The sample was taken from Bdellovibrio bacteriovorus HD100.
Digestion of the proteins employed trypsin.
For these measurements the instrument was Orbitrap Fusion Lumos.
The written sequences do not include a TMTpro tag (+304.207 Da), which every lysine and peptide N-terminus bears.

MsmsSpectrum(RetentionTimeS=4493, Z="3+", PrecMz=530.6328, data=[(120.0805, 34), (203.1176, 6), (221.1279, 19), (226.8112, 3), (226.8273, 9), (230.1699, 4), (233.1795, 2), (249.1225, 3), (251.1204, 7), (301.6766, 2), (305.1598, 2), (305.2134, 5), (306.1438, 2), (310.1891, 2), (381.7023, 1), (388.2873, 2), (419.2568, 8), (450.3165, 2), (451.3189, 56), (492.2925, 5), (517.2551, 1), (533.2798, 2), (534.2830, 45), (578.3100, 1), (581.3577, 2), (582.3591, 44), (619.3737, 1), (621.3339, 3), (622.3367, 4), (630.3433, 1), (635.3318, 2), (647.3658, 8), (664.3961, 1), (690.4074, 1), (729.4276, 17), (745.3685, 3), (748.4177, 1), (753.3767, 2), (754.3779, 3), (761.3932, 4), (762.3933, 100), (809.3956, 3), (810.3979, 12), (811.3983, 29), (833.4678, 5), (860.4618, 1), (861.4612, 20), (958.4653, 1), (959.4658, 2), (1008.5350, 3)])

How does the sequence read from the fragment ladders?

The neutral mass is 1588.877 Da for the 3+ precursor at m/z 530.6328.

Series: y; read from: C-terminus; start: water plus a proton (19.018):
y1 451.3189: +432.3011 = K(+304.21)
y2 582.3591: +131.0402 = M
y3 729.4276: +147.0685 = F
Subtract the last y ion from the whole peptide (MH+): 860.46 = unidentified residues

b series, read from the N-terminus, starting from a proton (1.007):
b1 419.2568: +418.2495 = N with the terminal +304.21
b2 534.2830: +115.0262 = D
b3 647.3658: +113.0828 = L/I
b4 762.3933: +115.0275 = D
b5 861.4612: +99.0679 = V
b6 1008.5350: +147.0738 = F
From: last b ion; to: whole peptide (MH+ - H2O); difference: 563.34 = a gap (could be K(+304.21) + M, in either order)

Answer: the peptide is NDIDVFMK, with calculated mass 1588.878 Da. Note that the steps do not separate L from I.

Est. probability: 99%
Fragment ions: {"762.3933": "b4", "451.3189": "y1", "534.2830": "b2", "582.3591": "y2", "120.0805": "imm F", "861.4612": "b5", "729.4276": "y3", "647.3658": "b3", "419.2568": "b1", "305.2134": "whole tag", "833.4678": "a5", "745.3685": "b4-NH3", "1008.5350": "b6", "619.3737": "a3", "517.2551": "b2-NH3", "630.3433": "b3-NH3"}